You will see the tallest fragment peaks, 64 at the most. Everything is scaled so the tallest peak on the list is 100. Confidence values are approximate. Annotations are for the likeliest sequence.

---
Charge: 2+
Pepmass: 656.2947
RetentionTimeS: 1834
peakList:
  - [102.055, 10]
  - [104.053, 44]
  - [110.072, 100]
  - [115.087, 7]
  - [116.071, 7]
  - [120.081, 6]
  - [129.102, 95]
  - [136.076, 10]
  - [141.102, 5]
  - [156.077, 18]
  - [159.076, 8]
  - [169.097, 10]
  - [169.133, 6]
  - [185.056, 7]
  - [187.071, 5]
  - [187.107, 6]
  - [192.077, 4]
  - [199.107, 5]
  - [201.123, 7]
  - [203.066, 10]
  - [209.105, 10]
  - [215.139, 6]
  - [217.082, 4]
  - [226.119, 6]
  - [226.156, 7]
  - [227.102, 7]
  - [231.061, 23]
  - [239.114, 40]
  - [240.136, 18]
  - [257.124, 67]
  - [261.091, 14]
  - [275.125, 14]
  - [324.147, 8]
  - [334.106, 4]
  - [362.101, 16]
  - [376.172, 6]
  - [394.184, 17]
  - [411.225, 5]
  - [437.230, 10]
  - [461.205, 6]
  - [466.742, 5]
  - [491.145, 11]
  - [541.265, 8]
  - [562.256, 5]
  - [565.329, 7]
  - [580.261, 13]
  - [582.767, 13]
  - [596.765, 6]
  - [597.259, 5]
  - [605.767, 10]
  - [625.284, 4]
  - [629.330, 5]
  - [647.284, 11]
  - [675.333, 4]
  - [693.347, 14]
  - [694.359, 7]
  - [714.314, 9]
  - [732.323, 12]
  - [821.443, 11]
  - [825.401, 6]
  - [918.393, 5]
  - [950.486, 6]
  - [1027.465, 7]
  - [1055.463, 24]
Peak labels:
257.124,y2 +HT
394.184,y3 +H
580.261,y4 +W
693.347,y5 +I
821.443,y6 +K
411.225,y6^2+
950.486,y7 +E
541.265,y8^2+ +M
231.061,b2 +DD
362.101,b3 +M
491.145,b4 +E
732.323,b6 +KI
1055.463,b8 +WH
596.765,b9^2+ +H
102.055,y1-18
239.114,y2-18
376.172,y3-18
562.256,y4-18
675.333,y5-18
466.742,y7-18^2+
714.314,b6-18
203.066,a2
334.106,a3
1027.465,a8
647.284,p-18^2+
261.091,internal ME
275.125,internal HH
324.147,internal WH
437.230,internal IWH
461.205,internal WHH
565.329,internal KIWH
104.053,imm(M)
110.072,imm(H)
Potential peptides:
  DDMEKIWHHT - 99%
Modified residues: none; Molecular formula: C57H82N16O18S; Bonds covered: 8 of 9; Measured neutral mass: 1310.575 Da; Stretches of unproven order: none

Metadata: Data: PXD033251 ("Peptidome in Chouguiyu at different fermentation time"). The specimen is from Siniperca chuatsi. Conditions of this sample: material: fermented fish (Chouguiyu); treatment: spontaneous fermentation; time: 8 days fermentation; extract: peptide extract (0.01 M HCl, ethanol deproteinised). The experiment did not involve protease digestion of the sample. Acquisition: HCD on Q Exactive HF.